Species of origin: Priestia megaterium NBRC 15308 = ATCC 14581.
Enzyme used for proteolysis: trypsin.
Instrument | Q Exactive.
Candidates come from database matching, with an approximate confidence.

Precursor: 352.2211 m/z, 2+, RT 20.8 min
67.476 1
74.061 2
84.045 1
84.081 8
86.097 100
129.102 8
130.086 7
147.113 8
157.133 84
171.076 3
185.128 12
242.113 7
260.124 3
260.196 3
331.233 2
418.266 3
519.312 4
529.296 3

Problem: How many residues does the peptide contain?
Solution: 7 residues.

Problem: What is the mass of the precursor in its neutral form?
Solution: Subtract 1.00728 from the m/z and multiply the result by 2: 702.428 Da.

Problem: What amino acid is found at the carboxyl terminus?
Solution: Lysine (K)

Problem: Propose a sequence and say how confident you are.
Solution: ALTSALK
Chance of being right: 99%
Other contenders: none found

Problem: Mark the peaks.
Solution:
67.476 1 unknown
74.061 2 Imm-T
84.045 1 unknown
84.081 8 Imm-K-NH3
86.097 100 Imm-L/I
129.102 8 y1-H2O
130.086 7 y1-NH3
147.113 8 y1
157.133 84 a2
171.076 3 unknown
185.128 12 b2
242.113 7 TSA-H2O internal
260.124 3 TSA internal
260.196 3 y2
331.233 2 y3
418.266 3 y4
519.312 4 y5
529.296 3 unknown

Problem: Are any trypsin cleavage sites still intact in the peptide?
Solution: None were missed.

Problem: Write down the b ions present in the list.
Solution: b2.

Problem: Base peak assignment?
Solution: The m/z 86.097 peak is Imm-L/I, meaning the immonium ion of leucine or isoleucine.

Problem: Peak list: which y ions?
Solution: y1, y2, y3, y4 and y5.